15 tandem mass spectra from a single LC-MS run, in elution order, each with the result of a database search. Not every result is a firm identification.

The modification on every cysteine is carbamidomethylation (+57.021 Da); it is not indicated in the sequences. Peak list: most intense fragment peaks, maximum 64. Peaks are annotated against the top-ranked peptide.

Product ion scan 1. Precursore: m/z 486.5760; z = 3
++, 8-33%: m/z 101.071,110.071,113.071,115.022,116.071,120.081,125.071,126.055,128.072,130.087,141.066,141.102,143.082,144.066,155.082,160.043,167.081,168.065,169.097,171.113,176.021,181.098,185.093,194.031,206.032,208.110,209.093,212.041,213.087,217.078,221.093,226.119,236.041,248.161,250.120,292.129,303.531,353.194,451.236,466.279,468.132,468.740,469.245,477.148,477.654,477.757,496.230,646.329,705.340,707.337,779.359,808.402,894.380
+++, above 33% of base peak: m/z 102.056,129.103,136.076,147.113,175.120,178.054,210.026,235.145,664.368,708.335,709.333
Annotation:
immonium E: 102.06
immonium H: 110.07
y1-H2O: 129.10
y1-NH3: 130.09
immonium Y: 136.08
y1: 147.11
b3: 353.19
b4: 466.28
y7: 779.36
y8: 894.38
Best candidate: KSHIPDGPGYEEK at M+1 0.75

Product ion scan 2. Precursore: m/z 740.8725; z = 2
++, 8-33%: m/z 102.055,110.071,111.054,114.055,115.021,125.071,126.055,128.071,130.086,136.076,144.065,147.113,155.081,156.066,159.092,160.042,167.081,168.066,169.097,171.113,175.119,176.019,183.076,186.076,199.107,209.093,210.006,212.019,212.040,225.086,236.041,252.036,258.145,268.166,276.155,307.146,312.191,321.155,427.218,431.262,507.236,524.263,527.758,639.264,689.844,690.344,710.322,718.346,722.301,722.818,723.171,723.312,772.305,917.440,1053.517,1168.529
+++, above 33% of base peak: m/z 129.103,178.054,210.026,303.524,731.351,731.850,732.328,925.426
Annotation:
immonium E: 102.06
y1-H2O: 129.10
y1-NH3: 130.09
immonium Y: 136.08
y1: 147.11
a2: 171.11
b2: 199.11
y2-H2O: 258.15
y2: 276.16
b3: 312.19
b4: 427.22
y13++: 689.84
y13++ isotope: 690.34
precursor-NH3++: 731.85
y9: 925.43
y10: 1053.52
Best candidate: TPIDKGGYGLSDEK at M+1 0.99
Molecular formula: C64H102N16O24; Theoretical neutral mass: 1478.7253 Da; Intensity explained: 30%

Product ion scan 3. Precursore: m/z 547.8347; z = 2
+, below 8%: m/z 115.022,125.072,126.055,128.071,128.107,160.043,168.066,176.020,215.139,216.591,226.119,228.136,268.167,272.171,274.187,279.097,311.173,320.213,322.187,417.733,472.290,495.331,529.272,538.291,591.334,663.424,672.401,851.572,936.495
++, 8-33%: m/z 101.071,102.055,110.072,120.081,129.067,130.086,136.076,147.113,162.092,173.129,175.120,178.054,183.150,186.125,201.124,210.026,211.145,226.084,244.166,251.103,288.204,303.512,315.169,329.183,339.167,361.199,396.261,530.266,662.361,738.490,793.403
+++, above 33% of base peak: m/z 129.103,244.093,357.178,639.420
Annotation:
a1: 102.06
y1-H2O: 129.10
y1-NH3: 130.09
y1: 147.11
internal-PI-CO: 183.15
internal-GK: 186.13
internal-PI: 211.15
b2-H2O: 226.08
internal-NI: 228.14
b2: 244.09
y2: 244.17
internal-PIG: 268.17
y6++: 320.21
a3: 329.18
b3-H2O: 339.17
b3: 357.18
internal-PIGK: 396.26
y6: 639.42
y7: 738.49
y8: 851.57
Best candidate: [Acetyl]-SNIVPIGKPK 0.80

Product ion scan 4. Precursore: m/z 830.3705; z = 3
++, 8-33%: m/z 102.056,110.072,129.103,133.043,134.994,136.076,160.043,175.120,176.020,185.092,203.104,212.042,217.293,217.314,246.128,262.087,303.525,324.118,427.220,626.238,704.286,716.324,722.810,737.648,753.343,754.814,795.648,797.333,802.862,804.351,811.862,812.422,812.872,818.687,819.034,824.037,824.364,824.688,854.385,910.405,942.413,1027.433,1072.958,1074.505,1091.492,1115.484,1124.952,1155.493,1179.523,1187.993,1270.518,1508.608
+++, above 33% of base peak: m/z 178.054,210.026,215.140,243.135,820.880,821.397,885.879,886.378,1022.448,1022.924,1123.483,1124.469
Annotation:
immonium E: 102.06
immonium H: 110.07
immonium C(cam): 133.04
immonium Y: 136.08
y1: 175.12
internal-TT-H2O: 185.09
internal-TT: 203.10
a2: 215.14
b2: 243.14
internal-TC: 262.09
b4-H2O: 427.22
y12++: 704.29
b12-NH3++: 722.81
y13++: 754.81
y7: 797.33
y14++: 804.35
precursor-H2O+++: 824.04
precursor-NH3+++: 824.36
y15++: 885.88
y15++ isotope: 886.38
y16++: 942.41
y17++: 1022.45
y9: 1027.43
y18++: 1072.96
y10-CH4SO: 1091.49
y19++: 1123.48
y10: 1155.49
y20++: 1187.99
y11: 1270.52
y13: 1508.61
Best candidate: LETTCIYVTHDQTEAM[Oxidation]TMGDR at M+1 0.60; else LETTCIYVTHDQTEAMTM[Oxidation]GDR at M+1 0.35

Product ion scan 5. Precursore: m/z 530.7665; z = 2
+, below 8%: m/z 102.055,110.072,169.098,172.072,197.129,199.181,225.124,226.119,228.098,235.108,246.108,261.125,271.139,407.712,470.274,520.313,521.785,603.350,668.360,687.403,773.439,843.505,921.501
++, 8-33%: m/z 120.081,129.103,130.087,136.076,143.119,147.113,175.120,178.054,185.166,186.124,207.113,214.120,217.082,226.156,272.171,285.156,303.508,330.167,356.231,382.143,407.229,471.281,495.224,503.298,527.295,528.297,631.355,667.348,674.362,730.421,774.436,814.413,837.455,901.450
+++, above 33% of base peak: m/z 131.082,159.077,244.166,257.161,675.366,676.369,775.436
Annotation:
immonium F: 120.08
y1-H2O: 129.10
y1-NH3: 130.09
a2: 131.08
immonium Y: 136.08
y1: 147.11
b2: 159.08
y2-H2O: 226.16
b3-H2O: 228.10
y2: 244.17
b3: 246.11
internal-SFM[Oxidation]: 382.14
y3: 407.23
y6++: 407.71
internal-SFM[Oxidation]L: 495.22
y4: 520.31
y5-CH4SO: 603.35
y5: 667.35
y6: 814.41
y7-CH4SO: 837.46
y7: 901.45
Best candidate: SASFM[Oxidation]LYPK at M+1 0.99
Molecular formula: C49H74N10O14S; Theoretical neutral mass: 1058.5107 Da; Intensity explained: 42%

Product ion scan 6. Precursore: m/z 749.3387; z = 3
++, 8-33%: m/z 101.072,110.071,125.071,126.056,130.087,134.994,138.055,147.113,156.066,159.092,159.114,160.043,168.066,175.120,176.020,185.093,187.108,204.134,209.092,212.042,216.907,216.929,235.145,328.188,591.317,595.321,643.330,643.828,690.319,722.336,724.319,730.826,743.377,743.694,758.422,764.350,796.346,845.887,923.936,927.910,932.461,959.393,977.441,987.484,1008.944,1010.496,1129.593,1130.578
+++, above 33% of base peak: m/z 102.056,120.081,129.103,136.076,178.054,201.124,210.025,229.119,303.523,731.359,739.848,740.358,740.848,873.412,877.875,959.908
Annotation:
immonium Q: 101.07
immonium E: 102.06
immonium H: 110.07
immonium F: 120.08
y1-H2O: 129.10
y1-NH3: 130.09
immonium Y: 136.08
y1: 147.11
y2-NH3: 187.11
a2: 201.12
y2: 204.13
b2: 229.12
b3: 328.19
y5: 595.32
y13-CH4SO++: 764.35
y13++: 796.35
y14++: 877.88
y16++: 1008.94
Best candidate: DIVYYSQCEHHM[Oxidation]APFFGK at M+1 0.85
Molecular formula: C102H141N25O29S2; Theoretical neutral mass: 2243.9768 Da; Intensity explained: 36%

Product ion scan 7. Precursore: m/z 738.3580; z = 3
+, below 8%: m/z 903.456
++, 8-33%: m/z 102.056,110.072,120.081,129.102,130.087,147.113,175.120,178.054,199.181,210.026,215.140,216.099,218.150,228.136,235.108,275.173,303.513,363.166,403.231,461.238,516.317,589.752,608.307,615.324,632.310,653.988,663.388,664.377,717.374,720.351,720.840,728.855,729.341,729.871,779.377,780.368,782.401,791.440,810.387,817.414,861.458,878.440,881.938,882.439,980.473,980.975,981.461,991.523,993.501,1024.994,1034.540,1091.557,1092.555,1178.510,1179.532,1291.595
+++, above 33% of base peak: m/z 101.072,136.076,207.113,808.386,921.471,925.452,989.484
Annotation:
immonium Q: 101.07
immonium E: 102.06
immonium F: 120.08
y1-H2O: 129.10
y1-NH3: 130.09
immonium Y: 136.08
y1: 147.11
a2: 207.11
internal-QS: 216.10
y2: 218.15
b2: 235.11
y3: 275.17
b3: 363.17
y5: 461.24
b10++: 589.75
y6: 608.31
y13++: 717.37
y8: 808.39
y15++: 817.41
y16++: 881.94
y16++ isotope: 882.44
y9-H2O: 903.46
y9: 921.47
y17++: 925.45
y18-H2O++: 980.47
y18-NH3++: 980.98
y18++: 989.48
y19++: 1024.99
b10: 1178.51
b11: 1291.60
Best candidate: YAQSEAERNEIIAEFGEGAK at M+1 0.99
Molecular formula: C95H146N26O35; Theoretical neutral mass: 2211.0444 Da; Intensity explained: 66%

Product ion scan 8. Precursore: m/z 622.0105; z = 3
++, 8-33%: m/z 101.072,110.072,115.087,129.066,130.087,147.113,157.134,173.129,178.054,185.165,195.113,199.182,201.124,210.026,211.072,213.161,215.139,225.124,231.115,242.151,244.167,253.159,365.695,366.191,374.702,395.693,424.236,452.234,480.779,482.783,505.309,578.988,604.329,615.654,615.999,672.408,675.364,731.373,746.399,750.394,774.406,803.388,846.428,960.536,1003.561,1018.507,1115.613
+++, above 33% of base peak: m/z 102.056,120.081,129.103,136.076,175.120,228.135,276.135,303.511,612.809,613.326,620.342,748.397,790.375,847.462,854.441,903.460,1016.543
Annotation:
immonium Q: 101.07
a1: 102.06
immonium F: 120.08
y1: 175.12
internal-LV-CO: 185.17
internal-LV: 213.16
internal-VQ: 228.14
y4++: 253.16
y6-H2O++: 365.70
y6-NH3++: 366.19
y6++: 374.70
b6++: 395.69
y7++: 424.24
b7++: 452.23
y8++: 480.78
y4: 505.31
precursor-NH3+++: 616.00
y5: 620.34
y6-NH3: 731.37
y6: 748.40
b6: 790.38
y7: 847.46
b7: 903.46
b8: 1016.54
b9: 1115.61
Best candidate: EREVFELLVQDKTTR at M+1 0.99
Molecular formula: C81H135N23O27; Theoretical neutral mass: 1861.9898 Da; Intensity explained: 51%

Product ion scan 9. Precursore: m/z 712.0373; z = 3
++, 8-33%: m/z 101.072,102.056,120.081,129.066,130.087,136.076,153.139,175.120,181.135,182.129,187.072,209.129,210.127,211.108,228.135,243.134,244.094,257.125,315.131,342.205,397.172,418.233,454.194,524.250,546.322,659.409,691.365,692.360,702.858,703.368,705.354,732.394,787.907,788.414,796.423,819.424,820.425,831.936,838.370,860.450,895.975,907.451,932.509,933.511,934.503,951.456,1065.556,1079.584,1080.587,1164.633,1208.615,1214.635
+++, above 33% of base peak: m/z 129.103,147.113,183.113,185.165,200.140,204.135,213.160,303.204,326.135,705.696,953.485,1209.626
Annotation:
a1: 101.07
immonium E: 102.06
internal-AG: 129.07
y1-H2O: 129.10
y1-NH3: 130.09
immonium Y: 136.08
y1: 147.11
internal-LV-CO: 185.17
internal-DA: 187.07
a2: 200.14
y2: 204.14
b2-H2O: 210.13
b2-NH3: 211.11
internal-LV: 213.16
b2: 228.14
internal-EL: 243.13
internal-DQ: 244.09
internal-GAQ: 257.13
y3: 303.20
internal-QGE: 315.13
b3-NH3: 326.14
internal-ELV: 342.21
b4-NH3: 397.17
y4: 418.23
b5-NH3: 454.19
b6-H2O: 524.25
y5: 546.32
y6: 659.41
precursor-H2O+++: 705.70
y13++: 732.39
y14-NH3++: 787.91
y14-NH3++ isotope: 788.41
y14++: 796.42
y15++: 831.94
b9-H2O: 838.37
y16++: 860.45
y17++: 895.98
b17-NH3++: 907.45
y8-H2O: 932.51
y8-NH3: 933.51
b10-H2O: 951.46
y18++: 953.49
y9: 1065.56
y10: 1164.63
Best candidate: QVDAGAQGELVDQYLKDVGK at M+1 0.99
Molecular formula: C92H149N25O33; Theoretical neutral mass: 2132.0750 Da; Intensity explained: 74%

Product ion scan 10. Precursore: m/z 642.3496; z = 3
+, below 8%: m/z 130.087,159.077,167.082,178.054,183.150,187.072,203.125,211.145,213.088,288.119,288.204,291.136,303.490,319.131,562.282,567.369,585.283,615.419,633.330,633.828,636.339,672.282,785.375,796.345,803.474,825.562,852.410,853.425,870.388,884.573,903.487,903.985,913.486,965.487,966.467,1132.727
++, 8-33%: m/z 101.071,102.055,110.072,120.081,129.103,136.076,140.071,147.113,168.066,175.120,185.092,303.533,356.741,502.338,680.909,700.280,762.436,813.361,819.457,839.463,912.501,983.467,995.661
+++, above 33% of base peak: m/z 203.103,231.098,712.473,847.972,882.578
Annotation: none
Best candidate: unidentified

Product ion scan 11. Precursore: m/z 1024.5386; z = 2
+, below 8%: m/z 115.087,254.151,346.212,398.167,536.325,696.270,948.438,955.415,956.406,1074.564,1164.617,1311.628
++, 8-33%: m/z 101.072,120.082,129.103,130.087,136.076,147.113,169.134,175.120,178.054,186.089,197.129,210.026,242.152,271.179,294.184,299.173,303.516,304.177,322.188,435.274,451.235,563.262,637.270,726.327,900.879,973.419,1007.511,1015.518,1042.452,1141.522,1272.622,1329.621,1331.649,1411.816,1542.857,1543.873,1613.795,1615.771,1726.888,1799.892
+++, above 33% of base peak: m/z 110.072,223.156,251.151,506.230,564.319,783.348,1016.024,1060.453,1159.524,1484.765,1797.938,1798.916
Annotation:
immonium H: 110.07
immonium F: 120.08
a2: 223.16
b2: 251.15
b3-H2O: 304.18
b3: 322.19
b4: 435.27
y5: 506.23
a5: 536.33
b5: 564.32
y6: 637.27
precursor-NH3++: 1016.02
y10: 1074.56
b13: 1411.82
y14: 1484.77
b14: 1542.86
b14 isotope: 1543.87
y15: 1613.80
y16: 1726.89
y17: 1797.94
Best candidate: HIALEPLAERPAIMPEGGF 0.90
Molecular formula: C93H146N24O26S; Theoretical neutral mass: 2047.0561 Da; Intensity explained: 48%

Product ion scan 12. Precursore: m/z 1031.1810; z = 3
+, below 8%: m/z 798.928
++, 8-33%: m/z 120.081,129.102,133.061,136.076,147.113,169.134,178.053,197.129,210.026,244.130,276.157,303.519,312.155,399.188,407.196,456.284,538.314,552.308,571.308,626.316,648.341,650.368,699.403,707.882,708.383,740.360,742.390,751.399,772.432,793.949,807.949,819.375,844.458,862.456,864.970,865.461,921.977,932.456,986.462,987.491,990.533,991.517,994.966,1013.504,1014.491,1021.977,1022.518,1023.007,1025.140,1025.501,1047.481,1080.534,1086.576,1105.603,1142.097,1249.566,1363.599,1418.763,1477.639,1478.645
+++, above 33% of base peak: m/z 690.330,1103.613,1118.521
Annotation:
y1-H2O: 129.10
immonium Y: 136.08
y1: 147.11
b2: 244.13
y2: 276.16
internal-IN[Ammonia-loss]T: 312.16
internal-SIN[Ammonia-loss]T: 399.19
y3: 407.20
b4: 456.28
b9++: 552.31
b5: 571.31
y5: 690.33
b6: 699.40
y6: 819.38
b7-H2O: 844.46
b16++: 921.98
y7: 932.46
b17++: 987.49
b8: 990.53
y17++: 994.97
b18-NH3++: 1014.49
b18++: 1023.01
precursor-NH3+++: 1025.50
y8: 1047.48
b19++: 1080.53
b9-NH3: 1086.58
b9: 1103.61
y9: 1118.52
y10: 1249.57
Best candidate: KDIVDKYQIP[Oxidation]IDSIN[Ammonia-loss]TMADLEPWMEK 0.65; else KDIVDKYQIPIDSIN[Ammonia-loss]TM[Oxidation]ADLEPWMEK 0.10

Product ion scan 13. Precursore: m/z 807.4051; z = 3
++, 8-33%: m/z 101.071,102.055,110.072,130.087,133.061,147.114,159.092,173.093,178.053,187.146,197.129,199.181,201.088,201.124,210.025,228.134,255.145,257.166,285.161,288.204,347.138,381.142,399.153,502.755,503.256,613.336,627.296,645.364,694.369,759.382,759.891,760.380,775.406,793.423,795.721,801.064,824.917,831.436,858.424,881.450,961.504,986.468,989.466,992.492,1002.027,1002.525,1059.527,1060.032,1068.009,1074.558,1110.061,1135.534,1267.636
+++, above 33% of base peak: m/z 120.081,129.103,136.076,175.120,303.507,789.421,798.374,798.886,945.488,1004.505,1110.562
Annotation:
a1: 102.06
immonium H: 110.07
immonium F: 120.08
a2: 173.09
y1: 175.12
b2: 201.09
y2: 288.20
b4-H2O: 399.15
y8++: 502.76
y8++ isotope: 503.26
y5: 645.36
y12++: 759.38
y12++ isotope: 759.89
y6: 760.38
precursor-H2O+++: 801.06
y13++: 824.92
y14++: 881.45
y16++: 945.49
y17++: 1002.03
y17++ isotope: 1002.53
y8: 1004.51
y18++: 1059.53
y18++ isotope: 1060.03
y19++: 1110.06
y19++ isotope: 1110.56
Best candidate: EATDLGALMHFTKPFDIDELR at M+1 0.99
Molecular formula: C108H167N27O34S; Theoretical neutral mass: 2418.1889 Da; Intensity explained: 43%

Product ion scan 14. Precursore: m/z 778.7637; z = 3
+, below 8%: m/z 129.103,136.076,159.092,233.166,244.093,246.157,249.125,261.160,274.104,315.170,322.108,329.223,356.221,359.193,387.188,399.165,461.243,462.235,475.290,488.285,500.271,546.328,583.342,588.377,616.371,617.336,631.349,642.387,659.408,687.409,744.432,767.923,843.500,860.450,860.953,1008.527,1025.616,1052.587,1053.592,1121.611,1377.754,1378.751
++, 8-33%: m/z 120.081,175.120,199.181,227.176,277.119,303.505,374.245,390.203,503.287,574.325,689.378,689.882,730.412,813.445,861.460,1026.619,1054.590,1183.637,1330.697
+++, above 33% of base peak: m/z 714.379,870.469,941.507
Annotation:
y1: 175.12
internal-GEG: 244.09
b3: 274.10
a4: 359.19
b4: 387.19
y4: 462.24
b5: 500.27
y11-H2O++: 574.33
y11++: 583.34
y13++: 689.38
y13++ isotope: 689.88
y14-NH3++: 730.41
y17++: 860.45
y17++ isotope: 860.95
y17++ 2nd isotope: 861.46
b18-H2O++: 870.47
y10: 1052.59
y10 isotope: 1053.59
y10 2nd isotope: 1054.59
y13: 1377.75
y13 isotope: 1378.75
Best candidate: GTDILLGEGVPDIGGLHIIGTER at M+2 0.85
Molecular formula: C102H170N28O34; Theoretical neutral mass: 2331.2434 Da; Intensity explained: 34%

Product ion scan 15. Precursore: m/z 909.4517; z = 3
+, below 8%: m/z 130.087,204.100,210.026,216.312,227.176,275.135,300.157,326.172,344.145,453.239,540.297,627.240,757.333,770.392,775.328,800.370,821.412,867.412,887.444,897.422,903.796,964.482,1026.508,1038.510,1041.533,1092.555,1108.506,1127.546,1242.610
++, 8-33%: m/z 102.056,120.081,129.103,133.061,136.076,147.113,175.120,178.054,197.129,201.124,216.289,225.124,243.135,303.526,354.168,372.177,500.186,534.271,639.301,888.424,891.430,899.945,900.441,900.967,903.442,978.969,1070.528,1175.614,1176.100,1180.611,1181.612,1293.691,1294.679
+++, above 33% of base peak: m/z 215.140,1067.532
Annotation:
a1: 102.06
y1: 175.12
internal-TV: 201.12
a2: 215.14
b2-H2O: 225.12
internal-LI: 227.18
b2: 243.14
internal-DAI: 300.16
internal-EVD: 344.15
b3-H2O: 354.17
b3: 372.18
b4-H2O: 453.24
y9++: 534.27
y4: 540.30
b6-H2O: 639.30
b7: 770.39
y6: 800.37
y9: 1067.53
y20++: 1127.55
y10: 1180.61
y10 isotope: 1181.61
y11: 1293.69
Best candidate: EIEVDAICDGETVLIPGIMEHVER at M+2 0.90
Molecular formula: C116H190N30O41S2; Theoretical neutral mass: 2723.3146 Da; Intensity explained: 48%

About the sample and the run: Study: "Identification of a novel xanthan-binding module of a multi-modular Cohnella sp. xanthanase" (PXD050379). Sample: Cohnella sp. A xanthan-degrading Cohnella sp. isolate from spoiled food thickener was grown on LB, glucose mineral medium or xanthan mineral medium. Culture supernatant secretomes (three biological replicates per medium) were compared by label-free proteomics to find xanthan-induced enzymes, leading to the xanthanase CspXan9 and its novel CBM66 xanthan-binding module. Experimental condition: strain: 56 VKM B-36720; genome: JAZDQE000000000; material: culture supernatant (secretome); extract: in-gel tryptic digest. Digestion of the proteins employed trypsin. Spectra were recorded on Q Exactive HF using HCD fragmentation.